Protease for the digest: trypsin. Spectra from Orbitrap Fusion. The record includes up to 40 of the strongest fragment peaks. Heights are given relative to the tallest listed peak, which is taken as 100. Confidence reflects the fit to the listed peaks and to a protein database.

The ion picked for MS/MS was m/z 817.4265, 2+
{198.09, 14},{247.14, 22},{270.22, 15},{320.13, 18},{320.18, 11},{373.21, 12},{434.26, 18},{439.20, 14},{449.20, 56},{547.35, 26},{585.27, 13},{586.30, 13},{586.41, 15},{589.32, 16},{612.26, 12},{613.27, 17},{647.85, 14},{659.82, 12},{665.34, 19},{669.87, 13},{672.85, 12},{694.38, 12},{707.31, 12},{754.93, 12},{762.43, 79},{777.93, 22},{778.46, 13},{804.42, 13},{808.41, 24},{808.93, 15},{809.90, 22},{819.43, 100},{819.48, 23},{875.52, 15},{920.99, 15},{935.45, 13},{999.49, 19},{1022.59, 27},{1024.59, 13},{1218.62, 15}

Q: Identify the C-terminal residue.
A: That is lysine (K).

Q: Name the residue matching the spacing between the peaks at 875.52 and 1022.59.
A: The gap amounts to 147.07; the matching residue is phenylalanine (F) at residue mass 147.07.

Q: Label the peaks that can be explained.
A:
- 434.26: y4
- 547.35: y5 +L
- 762.43: y7 +TN
- 875.52: y8 +I
- 1022.59: y9 +F
- 247.14: b2 +FV
- 449.20: b4 +SD
- 612.26: b5 +Y
- 373.21: y7-NH3++
- 808.41: precursor-H2O++

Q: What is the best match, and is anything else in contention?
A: FVSDYFITNLSISK (99%)

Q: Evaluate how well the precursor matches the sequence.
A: The theoretical value, m/z 817.4272, yields a relative error of -0.9 ppm.

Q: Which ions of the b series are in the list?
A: b2, b4 and b5.

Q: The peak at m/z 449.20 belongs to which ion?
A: m/z 449.20 is labelled b4, which refers to the first 4 residues (FVSD), charge 1+.

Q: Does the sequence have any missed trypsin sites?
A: There are none.